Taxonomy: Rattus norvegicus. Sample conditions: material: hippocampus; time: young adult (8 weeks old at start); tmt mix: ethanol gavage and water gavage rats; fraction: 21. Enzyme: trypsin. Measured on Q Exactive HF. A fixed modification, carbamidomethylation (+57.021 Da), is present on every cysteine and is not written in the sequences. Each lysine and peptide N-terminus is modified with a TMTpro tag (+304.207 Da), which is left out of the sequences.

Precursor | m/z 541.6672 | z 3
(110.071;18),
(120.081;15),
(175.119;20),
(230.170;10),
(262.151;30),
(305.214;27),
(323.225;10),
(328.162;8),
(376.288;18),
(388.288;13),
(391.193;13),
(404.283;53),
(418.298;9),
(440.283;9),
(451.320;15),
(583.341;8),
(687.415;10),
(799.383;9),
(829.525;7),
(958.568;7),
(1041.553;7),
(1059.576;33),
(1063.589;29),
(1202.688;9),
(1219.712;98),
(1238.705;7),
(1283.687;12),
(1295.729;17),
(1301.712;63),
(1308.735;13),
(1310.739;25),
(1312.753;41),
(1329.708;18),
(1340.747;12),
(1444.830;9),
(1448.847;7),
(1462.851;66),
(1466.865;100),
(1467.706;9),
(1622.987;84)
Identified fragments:
* 175.12 = y1 +R
* 262.15 = y2 +S
* 391.19 = y3 +Q[Deamidated]
* 1219.71 = y7
* 404.28 = b1 +V
* 687.42 = b3 +PW
* 1202.69 = y7-17
* 376.29 = a1
* 1622.99 = parent
* 829.53 = internal PWLK
* 958.57 = internal PWLKQ[Deamidated]
* 305.21 = intact tag
Best hit: VPWLKQ[Deamidated]SR
Confidence: firm
Modified residues: deamidation on Q6 | Calculated mass: 1621.9801 Da | Mass error: -0.2 ppm | Explained intensity: 39% | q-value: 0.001 | Protein match: Myelin basic protein (Mbp, P02688) | Measured neutral mass: 1621.980 Da | Residues whose order the peaks leave open: P2-W3, L4-K5